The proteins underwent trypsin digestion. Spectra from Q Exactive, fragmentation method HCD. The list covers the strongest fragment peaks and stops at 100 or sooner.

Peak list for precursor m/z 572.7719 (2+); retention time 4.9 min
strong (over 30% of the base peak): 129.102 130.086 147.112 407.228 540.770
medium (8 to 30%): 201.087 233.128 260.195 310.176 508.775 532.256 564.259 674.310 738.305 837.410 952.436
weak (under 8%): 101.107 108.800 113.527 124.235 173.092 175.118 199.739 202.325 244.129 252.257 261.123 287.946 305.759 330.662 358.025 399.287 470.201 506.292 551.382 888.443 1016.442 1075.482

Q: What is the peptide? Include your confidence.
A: KDM[Oxidation]TM[Oxidation]VPYK (prob. 99%)

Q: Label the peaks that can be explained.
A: 147.112 y1 +K, 310.176 y2 +Y, 407.228 y3 +P, 506.292 y4 +V, 1016.442 y8, 244.129 b2 +KD, 738.305 b6, 129.102 y1-H2O, 130.086 y1-NH3, 837.410 y7-CH4SO, 952.436 y8-CH4SO, 101.107 a1, 540.770 precursor-CH4SO(2+), 564.259 precursor-NH3(2+), 233.128 PY-CO internal, 261.123 PY internal

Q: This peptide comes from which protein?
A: Heat shock 70 kDa protein, mitochondrial (mhsp70, Q8I0H7, Dictyostelium discoideum), residues 112 to 120.

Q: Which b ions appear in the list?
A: b2 and b6.

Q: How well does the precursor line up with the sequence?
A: Theory gives m/z 572.7725; the error is then -1.0 ppm.

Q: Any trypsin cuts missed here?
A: 1 (after K1).